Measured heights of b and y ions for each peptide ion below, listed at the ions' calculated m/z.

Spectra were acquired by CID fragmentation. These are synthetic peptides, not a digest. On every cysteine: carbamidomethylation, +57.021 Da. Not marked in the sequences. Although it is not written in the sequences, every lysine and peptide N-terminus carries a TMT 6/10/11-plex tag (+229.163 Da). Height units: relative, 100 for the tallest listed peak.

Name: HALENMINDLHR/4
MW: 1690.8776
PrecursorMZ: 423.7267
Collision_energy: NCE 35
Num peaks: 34
156.593 2 y2++
175.119 6 y1
184.118 2 b1++
213.135 12 y3++
219.637 3 b2++
270.648 3 y4++
276.179 10 b3++
312.178 16 y2
327.670 16 y5++
338.171 3 y8+++
340.700 14 b4++
367.229 12 b1
381.185 1 y9+++
384.212 11 y6++
397.722 100 b5++
425.262 1 y3
438.266 19 b2
442.559 2 y11+++
449.732 13 y7++
463.242 48 b6++
506.753 17 y8++
519.784 8 b7++
540.289 14 y4
551.350 6 b3
571.275 24 y9++
576.805 6 b8++
627.817 4 y10++
634.319 27 b9++
654.332 40 y5
663.335 1 y11++
680.393 3 b4
767.416 3 y6
794.436 3 b5
925.476 2 b6

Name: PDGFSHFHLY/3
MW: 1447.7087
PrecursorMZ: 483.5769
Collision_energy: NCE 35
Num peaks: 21
182.081 18 y1
295.165 18 y2
358.679 8 y5++
402.195 13 y6++
432.224 3 y3
435.719 8 b6++
442.250 28 b2
475.730 6 y7++
499.271 9 b3
504.240 32 y8++
509.253 13 b7++
561.754 2 y9++
577.783 100 b8++
579.293 14 y4
634.325 91 b9++
646.340 12 b4
716.352 5 y5
733.372 7 b5
803.383 4 y6
870.431 2 b6
1017.499 6 b7

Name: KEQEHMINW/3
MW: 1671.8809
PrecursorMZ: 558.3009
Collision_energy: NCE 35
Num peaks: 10
205.097 4 y1
319.140 22 y2
358.739 4 b2++
415.187 22 y6++
432.224 2 y3
487.290 16 b4++
543.737 22 y8++
621.339 47 b6++
677.881 100 b7++
734.903 84 b8++